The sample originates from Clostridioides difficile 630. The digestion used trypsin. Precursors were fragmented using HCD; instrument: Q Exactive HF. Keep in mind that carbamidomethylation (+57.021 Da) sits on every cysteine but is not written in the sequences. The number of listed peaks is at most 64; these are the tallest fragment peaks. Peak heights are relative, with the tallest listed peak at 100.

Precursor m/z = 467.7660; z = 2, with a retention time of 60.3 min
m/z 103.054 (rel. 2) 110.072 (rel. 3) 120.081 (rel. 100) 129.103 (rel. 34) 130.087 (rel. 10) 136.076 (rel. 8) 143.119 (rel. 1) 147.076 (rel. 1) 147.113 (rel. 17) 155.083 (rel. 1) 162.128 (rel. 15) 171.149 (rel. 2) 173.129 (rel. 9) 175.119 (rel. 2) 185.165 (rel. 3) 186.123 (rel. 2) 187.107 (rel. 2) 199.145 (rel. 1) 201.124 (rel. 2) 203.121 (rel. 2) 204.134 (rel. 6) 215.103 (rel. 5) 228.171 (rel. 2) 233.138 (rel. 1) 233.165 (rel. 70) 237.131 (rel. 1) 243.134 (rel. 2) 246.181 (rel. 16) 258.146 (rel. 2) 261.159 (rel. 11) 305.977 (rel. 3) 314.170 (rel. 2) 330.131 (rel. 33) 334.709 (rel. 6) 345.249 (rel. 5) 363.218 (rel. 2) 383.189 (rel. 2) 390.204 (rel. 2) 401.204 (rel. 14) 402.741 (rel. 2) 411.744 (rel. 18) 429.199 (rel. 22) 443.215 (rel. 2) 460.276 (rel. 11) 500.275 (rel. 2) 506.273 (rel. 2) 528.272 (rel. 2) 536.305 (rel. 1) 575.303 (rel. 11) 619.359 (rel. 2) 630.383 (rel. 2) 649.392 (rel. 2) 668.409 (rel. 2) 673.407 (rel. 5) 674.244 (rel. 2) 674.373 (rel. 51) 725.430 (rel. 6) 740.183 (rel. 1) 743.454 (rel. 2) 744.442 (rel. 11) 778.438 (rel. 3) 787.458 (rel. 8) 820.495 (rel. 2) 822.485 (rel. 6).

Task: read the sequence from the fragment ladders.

A neutral mass of 933.517 Da follows from the precursor at m/z 467.7660 with charge 2+.

y series, read from the C-terminus, starting from water plus a proton (19.018):
y1 147.113: +128.095 = K
y2 246.181: +99.068 = V
y3 345.249: +99.068 = V
y4 460.276: +115.027 = D
y5 575.303: +115.027 = D
y6 674.373: +99.070 = V
y7 787.458: +113.085 = L/I
Taking the last y ion from MH+ leaves 147.07 = F

The spectrum is assigned to FIVDDVVK, calculated mass 933.517 Da. The mass differences alone cannot distinguish L from I.

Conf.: firm
Annotated peaks: F immonium (120.081), y1-H2O (129.103), y1-NH3 (130.087), y1 (147.113), internal-VV-CO (171.149), internal-VD-CO (187.107), internal-VV (199.145), internal-VD (215.103), y2-H2O (228.171), a2 (233.165), y2 (246.181), b2 (261.159), internal-DVV (314.170), internal-VDD (330.131), y3 (345.249), internal-VDDV (429.199), internal-IVDD (443.215), y4 (460.276), y5 (575.303), y6 (674.373), y7 (787.458)